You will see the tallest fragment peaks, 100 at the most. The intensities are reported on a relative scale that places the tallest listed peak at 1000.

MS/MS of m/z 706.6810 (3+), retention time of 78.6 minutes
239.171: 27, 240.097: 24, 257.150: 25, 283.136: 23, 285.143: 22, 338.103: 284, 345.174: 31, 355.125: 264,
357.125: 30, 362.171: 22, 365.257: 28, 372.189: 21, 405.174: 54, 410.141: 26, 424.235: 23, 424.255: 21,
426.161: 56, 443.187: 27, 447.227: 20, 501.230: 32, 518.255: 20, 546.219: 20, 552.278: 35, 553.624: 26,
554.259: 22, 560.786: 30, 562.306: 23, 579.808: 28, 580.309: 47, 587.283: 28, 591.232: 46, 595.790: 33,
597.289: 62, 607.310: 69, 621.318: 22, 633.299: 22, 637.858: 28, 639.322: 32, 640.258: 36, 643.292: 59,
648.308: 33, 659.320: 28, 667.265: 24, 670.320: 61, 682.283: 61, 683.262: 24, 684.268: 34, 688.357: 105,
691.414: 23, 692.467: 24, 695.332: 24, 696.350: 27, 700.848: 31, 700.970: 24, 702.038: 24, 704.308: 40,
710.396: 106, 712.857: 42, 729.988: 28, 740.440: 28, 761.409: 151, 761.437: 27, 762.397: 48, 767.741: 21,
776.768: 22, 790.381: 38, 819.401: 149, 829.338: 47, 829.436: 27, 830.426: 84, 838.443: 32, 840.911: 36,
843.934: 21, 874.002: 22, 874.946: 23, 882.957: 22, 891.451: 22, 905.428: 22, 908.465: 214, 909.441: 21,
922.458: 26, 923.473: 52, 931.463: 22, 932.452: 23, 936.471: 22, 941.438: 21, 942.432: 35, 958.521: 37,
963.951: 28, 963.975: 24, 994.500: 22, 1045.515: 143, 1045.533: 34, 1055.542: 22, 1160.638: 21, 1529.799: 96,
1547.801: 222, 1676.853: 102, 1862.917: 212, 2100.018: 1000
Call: QQDAQEFLLHFINMVER [99%]
Elemental formula: C94H144N26O28S | Precursor mass error: -7.2 ppm
Explained peaks: 240.097 is b2-NH3, 355.125 is b3-NH3, 405.174 is internal QEF, 426.161 is b4-NH3, 443.187 is b4, 579.808 is y9++, 597.289 is b10-NH3++, 621.318 is y15+++, 648.308 is y5, 670.320 is b11-H2O++, 682.283 is b6-H2O, 683.262 is b6-NH3, 761.409 is y6, 829.338 is b7-H2O, 829.436 is y13-H2O++, 838.443 is y13++, 891.451 is y7-NH3, 908.465 is y7, 922.458 is y15-H2O++, 931.463 is y15++, 942.432 is b8-H2O, 963.951 is b16-NH3++, 1045.533 is y8, 1529.799 is y12-H2O, 1547.801 is y12

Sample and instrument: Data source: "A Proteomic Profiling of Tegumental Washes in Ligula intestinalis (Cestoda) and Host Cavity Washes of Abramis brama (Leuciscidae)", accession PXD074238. Conditions of this sample: extract: PBS wash with protease inhibitors. Cleavage enzyme: trypsin. MS used: timsTOF Pro.